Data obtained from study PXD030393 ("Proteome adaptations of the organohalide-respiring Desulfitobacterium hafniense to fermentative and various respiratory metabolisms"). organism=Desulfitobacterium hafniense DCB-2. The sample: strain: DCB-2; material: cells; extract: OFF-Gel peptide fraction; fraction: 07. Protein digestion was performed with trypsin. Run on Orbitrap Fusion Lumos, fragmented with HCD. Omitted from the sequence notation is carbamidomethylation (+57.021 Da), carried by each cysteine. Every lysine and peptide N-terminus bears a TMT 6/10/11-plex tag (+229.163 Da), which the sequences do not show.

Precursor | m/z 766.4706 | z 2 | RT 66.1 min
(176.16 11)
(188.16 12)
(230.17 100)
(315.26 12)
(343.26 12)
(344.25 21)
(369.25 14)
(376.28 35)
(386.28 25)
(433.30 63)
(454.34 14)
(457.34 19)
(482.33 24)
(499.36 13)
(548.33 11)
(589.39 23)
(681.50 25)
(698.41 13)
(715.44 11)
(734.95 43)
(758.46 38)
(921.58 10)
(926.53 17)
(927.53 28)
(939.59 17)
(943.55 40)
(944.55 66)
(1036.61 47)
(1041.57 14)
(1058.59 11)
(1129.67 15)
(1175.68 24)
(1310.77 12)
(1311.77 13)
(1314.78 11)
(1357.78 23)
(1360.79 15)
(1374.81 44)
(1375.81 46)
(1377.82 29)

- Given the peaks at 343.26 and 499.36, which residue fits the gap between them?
  Observed 156.10, residue mass 156.10, matched to arginine (R).

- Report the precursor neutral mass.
  1530.927 Da, i.e. (m/z − 1.00728) × 2.

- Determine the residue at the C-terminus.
  Lysine (K)

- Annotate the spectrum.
  376.28,y1
589.39,y3
343.26,b1
499.36,b2
715.44,b4
943.55,b6
457.34,y2-H2O
482.33,b2-NH3
698.41,b4-NH3
926.53,b6-NH3
315.26,a1
230.17,whole tag

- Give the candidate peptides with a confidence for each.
  LRSEIDNVK, probability 99%

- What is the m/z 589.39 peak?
  Assignment for m/z 589.39: y3, i.e. the last 3 residues (NVK), charge 1+.

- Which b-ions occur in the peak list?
  b1, b2, b4 and b6.